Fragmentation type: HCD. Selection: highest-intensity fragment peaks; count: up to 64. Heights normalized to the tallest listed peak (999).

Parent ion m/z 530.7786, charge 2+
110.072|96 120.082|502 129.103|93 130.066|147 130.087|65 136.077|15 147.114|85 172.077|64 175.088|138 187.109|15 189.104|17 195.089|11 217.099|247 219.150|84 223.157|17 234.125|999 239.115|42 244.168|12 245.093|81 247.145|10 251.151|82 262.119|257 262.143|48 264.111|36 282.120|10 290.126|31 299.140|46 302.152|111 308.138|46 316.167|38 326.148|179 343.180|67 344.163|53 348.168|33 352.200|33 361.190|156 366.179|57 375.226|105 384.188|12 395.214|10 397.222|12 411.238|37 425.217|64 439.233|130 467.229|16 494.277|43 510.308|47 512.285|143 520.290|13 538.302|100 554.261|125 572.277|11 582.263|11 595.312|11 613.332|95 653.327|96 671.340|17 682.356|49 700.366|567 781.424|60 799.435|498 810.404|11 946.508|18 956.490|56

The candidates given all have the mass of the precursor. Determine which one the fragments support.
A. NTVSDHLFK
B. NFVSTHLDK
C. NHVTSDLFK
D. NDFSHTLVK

Candidate B.

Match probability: 99%
Ion assignments: 110.072: imm H | 120.082: imm F | 129.103: y1-H2O | 130.087: y1-NH3 | 147.114: y1 | 187.109: int(VS) | 219.150: int(FV-CO) | 223.157: int(HL-CO) | 234.125: a2 | 239.115: int(TH) | 245.093: b2-NH3 | 247.145: int(FV) | 251.151: int(HL) | 262.119: b2 | 262.143: y2 | 308.138: int(STH-H2O) | 326.148: int(STH) | 343.180: b3-H2O | 344.163: b3-NH3 | 352.200: int(THL) | 361.190: b3 | 366.179: int(HLD) | 375.226: y3 | 425.217: int(VSTH) | 439.233: int(STHL) | 467.229: int(THLD) | 494.277: y4-H2O | 512.285: y4 | 613.332: y5 | 682.356: y6-H2O | 700.366: y6 | 781.424: y7-H2O | 799.435: y7 | 946.508: y8